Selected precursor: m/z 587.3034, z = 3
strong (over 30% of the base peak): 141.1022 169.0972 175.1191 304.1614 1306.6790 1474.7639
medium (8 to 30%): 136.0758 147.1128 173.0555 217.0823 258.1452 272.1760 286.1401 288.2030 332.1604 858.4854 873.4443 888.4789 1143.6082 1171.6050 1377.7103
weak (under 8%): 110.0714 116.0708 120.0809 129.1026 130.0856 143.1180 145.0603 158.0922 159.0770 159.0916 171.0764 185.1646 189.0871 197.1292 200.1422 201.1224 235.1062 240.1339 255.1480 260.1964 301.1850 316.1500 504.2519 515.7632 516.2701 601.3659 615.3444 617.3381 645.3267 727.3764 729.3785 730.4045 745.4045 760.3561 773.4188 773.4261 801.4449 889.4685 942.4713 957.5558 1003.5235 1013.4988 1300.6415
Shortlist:
* DGIPAYLAADRLAEER, 0.99
Modifications: none
Chemical formula: C76H122N22O26
Precursor mass error: -1.0 ppm
Bond coverage: 9 of 15
Protein match: Leucine dehydrogenase (yqiT, P54531)
Species: Bacillus subtilis
Residues the ladder does not order: D1-G2, A8-D10, R11-E14
Peak identities: 175.1191 is y1 | 304.1614 is y2 | 773.4261 is y6 | 515.7632 is y9²⁺ | 1143.6082 is y10 | 1306.6790 is y11 | 1377.7103 is y12 | 1474.7639 is y13 | 173.0555 is b2 | 286.1401 is b3 | 158.0922 is y1-NH3 | 942.4713 is y8-NH3 | 1013.4988 is y9-NH3 | 645.3267 is y11-NH3²⁺ | 729.3785 is y13-NH3²⁺ | 145.0603 is a2 | 258.1452 is a3 | 141.1022 is PA-CO internal | 169.0972 is PA internal | 235.1062 is AY internal | 332.1604 is PAY internal | 136.0758 is Imm-Y

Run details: The analysed material came from Bacillus subtilis subsp. subtilis str. 168. The digestion used trypsin. Run on Q Exactive.